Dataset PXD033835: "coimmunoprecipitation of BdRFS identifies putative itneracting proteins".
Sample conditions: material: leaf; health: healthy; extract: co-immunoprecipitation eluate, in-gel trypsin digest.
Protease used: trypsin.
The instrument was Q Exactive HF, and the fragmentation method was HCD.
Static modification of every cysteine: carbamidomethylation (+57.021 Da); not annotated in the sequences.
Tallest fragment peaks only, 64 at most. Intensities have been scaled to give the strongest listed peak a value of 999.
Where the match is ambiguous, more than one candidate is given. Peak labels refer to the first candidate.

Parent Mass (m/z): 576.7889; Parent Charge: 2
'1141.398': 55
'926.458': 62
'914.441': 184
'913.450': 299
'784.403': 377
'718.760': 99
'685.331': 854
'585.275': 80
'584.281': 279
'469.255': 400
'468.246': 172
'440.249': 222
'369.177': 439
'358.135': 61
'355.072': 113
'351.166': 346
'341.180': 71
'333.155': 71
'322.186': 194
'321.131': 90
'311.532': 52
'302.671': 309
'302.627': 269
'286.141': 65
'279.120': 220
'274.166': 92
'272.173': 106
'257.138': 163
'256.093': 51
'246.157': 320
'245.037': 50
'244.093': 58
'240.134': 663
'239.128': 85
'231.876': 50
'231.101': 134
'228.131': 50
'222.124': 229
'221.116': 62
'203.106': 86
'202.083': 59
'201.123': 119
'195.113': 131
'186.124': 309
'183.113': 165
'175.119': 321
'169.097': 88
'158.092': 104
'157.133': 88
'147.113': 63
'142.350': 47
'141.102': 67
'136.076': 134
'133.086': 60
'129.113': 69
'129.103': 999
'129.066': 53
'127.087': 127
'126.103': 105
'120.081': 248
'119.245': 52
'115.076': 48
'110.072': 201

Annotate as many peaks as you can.
175.119 y1+ +R; 322.186 y2+ +F; 469.255 y3+ +F; 584.281 y4+ +D; 685.331 y5+ +T; 784.403 y6+ +V; 913.450 y7+ +E; 240.134 b2+ +(-17.03)-QK; 369.177 b3+ +E; 468.246 b4+ +V; 158.092 y1-NH3+; 222.124 b2-H2O+; 351.166 b3-H2O+; 341.180 a3+; 440.249 a4+; 183.113 int(VT-H2O); 201.123 int(VT); 120.081 immonium F; 129.113 immonium R

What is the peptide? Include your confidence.
(-17.03)-QKEVTDFFR (prob. 99%)